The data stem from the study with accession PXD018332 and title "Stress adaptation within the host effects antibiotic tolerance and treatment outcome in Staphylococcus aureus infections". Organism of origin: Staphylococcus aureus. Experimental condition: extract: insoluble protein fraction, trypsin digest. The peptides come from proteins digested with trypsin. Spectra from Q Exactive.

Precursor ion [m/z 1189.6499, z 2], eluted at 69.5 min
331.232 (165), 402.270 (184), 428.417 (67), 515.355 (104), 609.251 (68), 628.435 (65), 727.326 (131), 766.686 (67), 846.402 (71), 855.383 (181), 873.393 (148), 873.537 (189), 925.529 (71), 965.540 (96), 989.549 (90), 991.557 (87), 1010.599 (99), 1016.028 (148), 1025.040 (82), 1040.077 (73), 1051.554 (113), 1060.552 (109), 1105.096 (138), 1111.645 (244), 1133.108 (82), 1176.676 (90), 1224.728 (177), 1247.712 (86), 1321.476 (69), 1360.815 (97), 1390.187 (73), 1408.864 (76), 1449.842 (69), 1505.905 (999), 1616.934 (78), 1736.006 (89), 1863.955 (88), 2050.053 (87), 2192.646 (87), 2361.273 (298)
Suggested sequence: LGETENTQPALLTHSSALLAALK 0.99
Chemical formula: C104H176N28O35
Theoretical neutral mass: 2377.2853 Da
Share of listed intensity explained: 64%
Bond coverage: 13 of 22
Matched peaks: 331.232 is y3; 402.270 is y4; 515.355 is y5; 628.435 is y6; 873.537 is y9; 1010.599 is y10; 1111.645 is y11; 1224.728 is y12; 1408.864 is y14; 1505.905 is y15; 989.549 is y19(2+); 1040.077 is y20(2+); 1133.108 is y22(2+); 873.393 is b8; 1863.955 is b18; 1616.934 is y16-NH3; 727.326 is b7-H2O; 855.383 is b8-H2O; 1016.028 is b20-NH3(2+); 1051.554 is b21-NH3(2+)